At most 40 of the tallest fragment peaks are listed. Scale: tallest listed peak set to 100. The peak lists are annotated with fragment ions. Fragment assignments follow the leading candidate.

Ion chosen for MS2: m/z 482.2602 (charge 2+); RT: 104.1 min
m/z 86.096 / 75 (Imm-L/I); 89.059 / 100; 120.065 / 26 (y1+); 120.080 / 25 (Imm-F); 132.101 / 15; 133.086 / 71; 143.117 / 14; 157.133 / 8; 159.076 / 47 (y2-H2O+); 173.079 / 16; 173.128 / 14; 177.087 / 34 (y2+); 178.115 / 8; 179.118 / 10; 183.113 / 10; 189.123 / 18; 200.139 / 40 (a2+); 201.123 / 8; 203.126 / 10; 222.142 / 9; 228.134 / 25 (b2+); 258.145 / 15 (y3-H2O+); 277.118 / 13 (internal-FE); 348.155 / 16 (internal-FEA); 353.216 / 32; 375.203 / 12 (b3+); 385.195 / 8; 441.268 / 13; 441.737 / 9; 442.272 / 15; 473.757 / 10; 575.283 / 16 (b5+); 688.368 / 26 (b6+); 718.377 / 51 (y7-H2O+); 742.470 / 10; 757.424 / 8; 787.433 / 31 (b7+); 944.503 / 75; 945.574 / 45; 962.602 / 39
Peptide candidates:
#1 NLFEALVGT - 99%
PTMs: none; Chemical formula: C44H70N10O14; Intensity explained: 44%; Backbone bonds with an ion: 6 of 8; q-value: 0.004; Taxon: Homo sapiens; Neutral mass: 962.506 Da; Stretches of unproven order: N1-L2, E4-A5

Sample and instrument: Organism of origin: Homo sapiens. Experimental condition: run type: fraction series; strain: SK-N-MC expressing HLA-A*02:01; material: cells; health: Ewing sarcoma; treatment: untreated; extract: HLA class I peptides (bb7.2 immunoprecipitation); fraction: 8. Measurement was carried out with no protease digestion. Measurements were performed with Orbitrap Fusion as the instrument.